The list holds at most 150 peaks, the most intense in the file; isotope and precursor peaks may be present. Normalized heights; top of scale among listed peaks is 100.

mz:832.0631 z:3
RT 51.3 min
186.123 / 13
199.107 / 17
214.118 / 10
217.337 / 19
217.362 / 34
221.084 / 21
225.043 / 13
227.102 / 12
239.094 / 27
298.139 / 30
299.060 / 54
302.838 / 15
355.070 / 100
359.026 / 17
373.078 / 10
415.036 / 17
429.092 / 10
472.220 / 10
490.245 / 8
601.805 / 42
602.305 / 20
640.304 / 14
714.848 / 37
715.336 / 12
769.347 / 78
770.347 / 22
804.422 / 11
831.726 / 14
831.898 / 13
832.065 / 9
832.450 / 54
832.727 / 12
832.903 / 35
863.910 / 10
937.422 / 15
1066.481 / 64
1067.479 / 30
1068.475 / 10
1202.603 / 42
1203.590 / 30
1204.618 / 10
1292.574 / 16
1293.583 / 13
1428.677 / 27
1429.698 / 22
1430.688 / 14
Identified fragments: [(490.25, "y4"), (804.42, "y6 +WK"), (1202.60, "y10"), (601.81, "y10++"), (1428.68, "y12 +PE"), (714.85, "y12++"), (472.22, "b4"), (640.30, "b6 +PA"), (769.35, "b7 +E"), (937.42, "b9 +PA"), (1066.48, "b10 +E"), (1292.57, "b12 +PE"), (832.07, "prec+++"), (199.11, "PT internal"), (227.10, "EP internal"), (298.14, "EPA internal"), (602.31, "y10++ 13C"), (770.35, "b7 13C"), (1067.48, "b10 13C"), (1068.48, "b10 13C2"), (1293.58, "b12 13C")]
Candidates, best first:
- RGEEPAEPAEPEPTEAWKDLDK - 0.90
Bonds covered: 8 of 21; Protein's organism: Mus musculus; Neutral mass: 2493.167 Da; Order taken from the database: R1-E4, P5-A6, P8-A9, P11-E12, P13-A16, W17-K18, D19-K22

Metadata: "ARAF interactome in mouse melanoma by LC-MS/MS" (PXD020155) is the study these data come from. The material is from Mus musculus. Conditions of this sample: strain: NRAS-mutated mouse melanoma cells; material: cultured melanoma cells; medium: HAM F-12 with 10% fetal bovine serum; extract: anti-ARAF immunoprecipitation, on-bead tryptic digest. Protein cleavage by trypsin. Peptides were fragmented with HCD and the spectra were recorded on Q Exactive HF-X.